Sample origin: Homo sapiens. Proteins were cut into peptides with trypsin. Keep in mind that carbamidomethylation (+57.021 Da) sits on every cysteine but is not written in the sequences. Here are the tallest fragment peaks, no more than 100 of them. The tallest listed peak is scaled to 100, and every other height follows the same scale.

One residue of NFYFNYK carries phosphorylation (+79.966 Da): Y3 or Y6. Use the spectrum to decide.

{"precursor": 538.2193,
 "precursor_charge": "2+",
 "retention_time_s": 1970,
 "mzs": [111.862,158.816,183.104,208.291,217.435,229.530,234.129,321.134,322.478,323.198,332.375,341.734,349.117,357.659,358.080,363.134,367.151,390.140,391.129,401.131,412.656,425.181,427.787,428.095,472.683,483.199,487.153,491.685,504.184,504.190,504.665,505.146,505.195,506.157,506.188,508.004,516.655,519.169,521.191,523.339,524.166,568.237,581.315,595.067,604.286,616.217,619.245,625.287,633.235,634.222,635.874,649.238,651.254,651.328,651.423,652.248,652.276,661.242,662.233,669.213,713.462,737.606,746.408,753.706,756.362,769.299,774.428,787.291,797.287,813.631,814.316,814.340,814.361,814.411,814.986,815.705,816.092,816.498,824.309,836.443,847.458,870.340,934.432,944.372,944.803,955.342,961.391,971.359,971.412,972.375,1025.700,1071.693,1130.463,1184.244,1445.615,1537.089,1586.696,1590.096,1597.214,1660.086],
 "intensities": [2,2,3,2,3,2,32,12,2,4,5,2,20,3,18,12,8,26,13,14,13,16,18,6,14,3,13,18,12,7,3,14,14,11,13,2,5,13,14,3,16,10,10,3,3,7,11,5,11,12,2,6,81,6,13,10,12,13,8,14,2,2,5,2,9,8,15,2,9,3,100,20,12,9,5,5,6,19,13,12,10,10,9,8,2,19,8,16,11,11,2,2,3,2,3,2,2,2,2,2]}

The site of modification is Y6; the peptide is NFYFNY[Phospho]K. Judged by y2 at 390.140, b3 at 425.181 and y4 at 651.254, the fit is to Y6 and not to Y3.

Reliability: very high, 99%
Peak identities: 390.140 = y2; 425.181 = b3; 472.683 = y6-NH3++; 487.153 = y3-NH3; 504.184 = y3; 505.146 = int FNY[Phospho]; 634.222 = y4-NH3; 651.254 = y4; 797.287 = y5-NH3; 814.316 = y5; 961.391 = y6